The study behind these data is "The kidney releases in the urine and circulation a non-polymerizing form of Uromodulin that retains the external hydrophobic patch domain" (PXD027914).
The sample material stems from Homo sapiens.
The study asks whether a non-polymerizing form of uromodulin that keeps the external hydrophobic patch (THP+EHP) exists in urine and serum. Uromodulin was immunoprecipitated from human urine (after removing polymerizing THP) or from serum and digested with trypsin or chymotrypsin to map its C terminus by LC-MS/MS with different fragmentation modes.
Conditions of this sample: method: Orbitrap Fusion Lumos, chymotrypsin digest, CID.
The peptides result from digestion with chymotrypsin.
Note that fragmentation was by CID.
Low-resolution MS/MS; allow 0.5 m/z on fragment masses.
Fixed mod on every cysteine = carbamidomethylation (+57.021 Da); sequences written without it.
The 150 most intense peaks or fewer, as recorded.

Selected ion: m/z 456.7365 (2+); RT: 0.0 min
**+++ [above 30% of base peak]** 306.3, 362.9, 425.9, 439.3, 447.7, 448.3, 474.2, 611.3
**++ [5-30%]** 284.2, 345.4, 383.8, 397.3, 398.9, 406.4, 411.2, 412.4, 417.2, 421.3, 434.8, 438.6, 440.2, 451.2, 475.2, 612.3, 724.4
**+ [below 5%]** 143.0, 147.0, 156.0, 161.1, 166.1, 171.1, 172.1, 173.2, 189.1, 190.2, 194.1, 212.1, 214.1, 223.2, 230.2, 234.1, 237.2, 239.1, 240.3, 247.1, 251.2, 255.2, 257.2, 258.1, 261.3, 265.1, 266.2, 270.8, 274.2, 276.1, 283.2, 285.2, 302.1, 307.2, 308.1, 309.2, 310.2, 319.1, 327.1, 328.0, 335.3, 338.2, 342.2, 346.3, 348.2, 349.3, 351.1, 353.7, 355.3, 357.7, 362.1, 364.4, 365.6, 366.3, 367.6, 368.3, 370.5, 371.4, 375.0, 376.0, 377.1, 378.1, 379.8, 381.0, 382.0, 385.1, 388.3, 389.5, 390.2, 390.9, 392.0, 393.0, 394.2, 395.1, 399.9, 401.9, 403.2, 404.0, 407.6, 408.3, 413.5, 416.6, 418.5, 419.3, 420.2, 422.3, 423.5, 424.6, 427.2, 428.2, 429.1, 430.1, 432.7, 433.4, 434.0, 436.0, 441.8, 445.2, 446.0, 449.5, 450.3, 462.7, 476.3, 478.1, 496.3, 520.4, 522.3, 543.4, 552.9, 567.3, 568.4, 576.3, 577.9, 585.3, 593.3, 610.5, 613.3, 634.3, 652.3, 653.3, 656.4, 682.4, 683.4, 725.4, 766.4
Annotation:
- y5, 417.2
- y6 +G, 474.2
- y7 +H, 611.3
- y7^2+, 306.3
- y8 +I, 724.4
- y8^2+, 362.9
- y9^2+ +S, 406.4
- b2 +TS, 189.1
- b4 +IH, 439.3
- b6 +GR, 652.3
- b9^2+ +GGG, 412.4
- b3-H2O, 284.2
- b4-H2O, 421.3
- a2, 161.1
- a4, 411.2
- precursor-H2O^2+, 447.7
- b4-H2O iso1, 422.3
- b4 iso1, 440.2
- y6 iso1, 475.2
- y7 iso1, 612.3
- b6 iso1, 653.3
- y8 iso1, 725.4
Suggested sequence: TSIHGRGGGA
Conf.: near certain, 99%
Modified residues: none; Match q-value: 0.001; Protein match: Complement C1r subcomponent-like protein (C1RL, Q9NZP8); Location: 262-271; Protein's organism: Homo sapiens; Precursor neutral mass: 911.458 Da